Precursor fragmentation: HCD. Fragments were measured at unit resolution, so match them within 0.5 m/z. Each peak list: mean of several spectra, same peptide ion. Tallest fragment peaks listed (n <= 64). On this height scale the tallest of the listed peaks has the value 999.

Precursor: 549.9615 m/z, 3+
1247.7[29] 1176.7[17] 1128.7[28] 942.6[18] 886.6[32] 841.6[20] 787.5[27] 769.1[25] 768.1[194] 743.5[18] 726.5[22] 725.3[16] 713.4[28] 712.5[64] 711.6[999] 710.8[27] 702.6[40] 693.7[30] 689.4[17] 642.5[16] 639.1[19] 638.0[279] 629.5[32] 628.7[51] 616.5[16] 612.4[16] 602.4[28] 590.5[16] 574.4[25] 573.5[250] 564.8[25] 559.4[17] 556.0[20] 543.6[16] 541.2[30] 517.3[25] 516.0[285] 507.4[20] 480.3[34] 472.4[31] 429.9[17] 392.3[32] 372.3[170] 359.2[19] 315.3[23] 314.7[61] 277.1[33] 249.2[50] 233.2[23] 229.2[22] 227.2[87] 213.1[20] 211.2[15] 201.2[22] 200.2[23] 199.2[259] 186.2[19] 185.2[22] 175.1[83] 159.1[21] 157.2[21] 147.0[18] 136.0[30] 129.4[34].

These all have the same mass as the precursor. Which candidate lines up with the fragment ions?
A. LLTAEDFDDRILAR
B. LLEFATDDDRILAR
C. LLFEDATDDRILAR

(C)

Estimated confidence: very high
Assigned peaks: 157.2 y1-H2O, 175.1 y1, 199.2 a2, 227.2 b2, 229.2 y2-NH3, 372.3 y6(2+), 472.4 y4, 480.3 y8(2+), 516.0 y9(2+), 573.5 y10(2+), 638.0 y11(2+), 711.6 y12(2+), 726.5 y6-NH3, 768.1 y13(2+), 1176.7 b10